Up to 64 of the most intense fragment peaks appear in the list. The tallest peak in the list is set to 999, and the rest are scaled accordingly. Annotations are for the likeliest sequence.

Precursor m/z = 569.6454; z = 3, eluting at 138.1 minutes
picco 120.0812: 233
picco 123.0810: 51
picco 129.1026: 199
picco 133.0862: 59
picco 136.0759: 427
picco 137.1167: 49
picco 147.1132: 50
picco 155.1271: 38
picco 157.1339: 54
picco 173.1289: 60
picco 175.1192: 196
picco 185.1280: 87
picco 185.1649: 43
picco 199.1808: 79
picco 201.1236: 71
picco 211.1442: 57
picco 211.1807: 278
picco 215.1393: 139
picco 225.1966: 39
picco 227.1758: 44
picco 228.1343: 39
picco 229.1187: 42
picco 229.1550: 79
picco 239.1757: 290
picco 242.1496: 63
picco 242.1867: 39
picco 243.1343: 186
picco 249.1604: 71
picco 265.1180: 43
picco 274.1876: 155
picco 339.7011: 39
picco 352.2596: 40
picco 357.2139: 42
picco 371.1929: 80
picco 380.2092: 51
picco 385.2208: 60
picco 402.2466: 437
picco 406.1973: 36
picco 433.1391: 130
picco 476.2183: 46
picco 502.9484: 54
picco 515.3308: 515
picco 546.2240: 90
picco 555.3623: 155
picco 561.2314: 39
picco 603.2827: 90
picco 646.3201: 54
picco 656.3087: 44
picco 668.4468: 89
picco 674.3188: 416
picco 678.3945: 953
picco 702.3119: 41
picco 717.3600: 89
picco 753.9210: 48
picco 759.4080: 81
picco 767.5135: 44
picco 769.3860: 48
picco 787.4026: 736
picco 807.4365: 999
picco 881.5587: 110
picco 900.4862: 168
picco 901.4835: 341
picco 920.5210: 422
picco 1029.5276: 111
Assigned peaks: y1 +R = 175.1192, y2 +V = 274.1876, y3 +Q = 402.2466, y4 +L = 515.3308, y5 +Y = 678.3945, y5 2+ = 339.7011, y6 +E = 807.4365, y7 +I = 920.5210, b2 +LK = 242.1867, b3 +D = 357.2139, b5 +MD = 603.2827, b6 +A = 674.3188, b7 +I = 787.4026, b8 +I = 900.4862, b9 +E = 1029.5276, y3-NH3 = 385.2208, b6-H2O = 656.3087, b7-H2O = 769.3860, a6 = 646.3201, a7 = 759.4080, AI-CO internal = 157.1339, AI internal = 185.1280, II-CO internal = 199.1808, IE-CO internal = 215.1393, II internal = 227.1758, QV internal = 228.1343, LQ internal = 242.1496, IE internal = 243.1343, IEY internal = 406.1973, DMDA internal = 433.1391, imm. Y = 136.0759
Call: LKDMDAIIEYLQVR, 99%
Theoretical neutral mass: 1705.9073 Da
Precursor error: +4.1 ppm
Cleavages seen: 11 of 13
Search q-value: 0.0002
Protein: Related to the N terminus of tre oncogene, isoform A (RN-tre, A1Z9K4)
Position in protein: 317-330
Protein's organism: Drosophila melanogaster
Precursor neutral mass: 1705.914 Da
Residues the ladder does not order: L1-K2, M4-D5

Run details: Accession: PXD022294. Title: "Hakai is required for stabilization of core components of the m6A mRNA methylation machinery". The specimen is from Drosophila melanogaster. The sample: strain: S2R+; material: cells; silac mix: Hakai knockdown (heavy) vs lacZ control knockdown (light), forward. Enzymatic digestion was performed using trypsin. Acquired on Q Exactive Plus with HCD.